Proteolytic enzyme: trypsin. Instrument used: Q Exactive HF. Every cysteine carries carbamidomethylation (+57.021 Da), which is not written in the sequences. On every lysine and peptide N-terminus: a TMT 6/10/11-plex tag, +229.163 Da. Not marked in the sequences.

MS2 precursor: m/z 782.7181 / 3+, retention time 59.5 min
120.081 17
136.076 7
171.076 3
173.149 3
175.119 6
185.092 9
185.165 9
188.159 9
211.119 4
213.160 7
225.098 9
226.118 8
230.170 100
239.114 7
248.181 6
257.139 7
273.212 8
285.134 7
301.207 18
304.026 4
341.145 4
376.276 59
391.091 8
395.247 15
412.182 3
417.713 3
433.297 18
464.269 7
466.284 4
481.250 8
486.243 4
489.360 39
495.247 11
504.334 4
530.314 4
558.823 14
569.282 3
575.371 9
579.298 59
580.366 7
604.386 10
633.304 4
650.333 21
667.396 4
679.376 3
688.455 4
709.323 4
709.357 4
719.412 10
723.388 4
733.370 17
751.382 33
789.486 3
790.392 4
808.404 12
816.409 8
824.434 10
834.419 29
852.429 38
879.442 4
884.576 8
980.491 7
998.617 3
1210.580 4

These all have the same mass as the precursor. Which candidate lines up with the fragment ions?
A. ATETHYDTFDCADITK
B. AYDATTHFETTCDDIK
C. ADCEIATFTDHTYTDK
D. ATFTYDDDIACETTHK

AYDATTHFETTCDDIK, candidate B. Matched b and y ions by option: 3 for A, 15 for B, 2 for C and 2 for D.

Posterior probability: 0.99
Assignments: 230.170 [cleaved tag]; 376.276 [y1+]; 579.298 [b3+]; 489.360 [y2+]; 852.429 [b6+]; 751.382 [b5+]; 834.419 [b6-H2O+]; 650.333 [b4+]; 301.207 [b1+]; 120.081 [Imm-F]; 733.370 [b5-H2O+]; 495.247 [b7++]; 604.386 [y3+]; 824.434 [a6+]; 719.412 [y4+]; 273.212 [a1+]; 391.091 [internal CDD]; 257.139 [internal HF-CO]; 980.491 [y6+]; 464.269 [b2+]; 239.114 [internal TH]; 136.076 [Imm-Y]; 285.134 [internal HF]; 486.243 [b7-H2O++]; 723.388 [a5+]; 633.304 [b9++]; 879.442 [y5+]; 211.119 [internal TH-CO]; 1210.580 [y8+]